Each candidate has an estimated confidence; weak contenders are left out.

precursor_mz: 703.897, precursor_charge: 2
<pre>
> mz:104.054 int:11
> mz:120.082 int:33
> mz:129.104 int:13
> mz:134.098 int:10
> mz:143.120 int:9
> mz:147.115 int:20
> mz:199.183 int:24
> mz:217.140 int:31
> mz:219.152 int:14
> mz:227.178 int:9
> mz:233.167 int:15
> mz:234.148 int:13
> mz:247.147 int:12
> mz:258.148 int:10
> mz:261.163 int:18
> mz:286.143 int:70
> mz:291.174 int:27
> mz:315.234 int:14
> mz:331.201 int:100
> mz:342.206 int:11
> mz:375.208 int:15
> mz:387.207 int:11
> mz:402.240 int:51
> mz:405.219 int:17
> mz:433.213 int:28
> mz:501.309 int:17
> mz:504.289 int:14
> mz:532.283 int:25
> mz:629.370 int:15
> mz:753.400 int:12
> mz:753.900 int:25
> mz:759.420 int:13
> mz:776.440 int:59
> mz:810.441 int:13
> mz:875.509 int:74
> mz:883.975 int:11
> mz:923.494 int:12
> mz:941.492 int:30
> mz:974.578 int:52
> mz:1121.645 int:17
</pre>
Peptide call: GDLFVVFQVAPSK 0.99
Modifications: none
Formula: C67H103N15O18
Monoisotopic mass: 1405.7606 Da
Cleavages seen: 10 of 12
Observed mass: 1405.779 Da
Fragment ions: 331.201 y(3), 875.509 y(8), 286.143 b(3), 776.440 y(7), 974.578 y(9), 402.240 y(4), 120.082 imm F, 433.213 b(4), 532.283 b(5), 147.115 y(1), 261.163 internal-LF, 501.309 y(5), 1121.645 y(10), 405.219 a(4), 629.370 y(6), 233.167 internal-LF-CO, 375.208 internal-VFQ, 504.289 a(5), 219.152 internal-FV-CO, 759.420 y(7)-NH3, 129.104 y(1)-H2O, 234.148 y(2), 247.147 internal-FV, 258.148 a(3)

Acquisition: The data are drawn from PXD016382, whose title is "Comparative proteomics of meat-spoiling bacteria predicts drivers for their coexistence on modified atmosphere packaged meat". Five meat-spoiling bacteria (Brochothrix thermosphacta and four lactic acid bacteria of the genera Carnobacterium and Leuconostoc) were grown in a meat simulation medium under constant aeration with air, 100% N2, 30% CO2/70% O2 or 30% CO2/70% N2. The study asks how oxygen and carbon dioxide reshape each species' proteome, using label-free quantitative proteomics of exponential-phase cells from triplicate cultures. Sample conditions: material: bacterial cells; medium: meat simulation medium; time: exponential growth phase. The peptides result from digestion with trypsin. Spectra were recorded on Q Exactive HF-X using HCD fragmentation.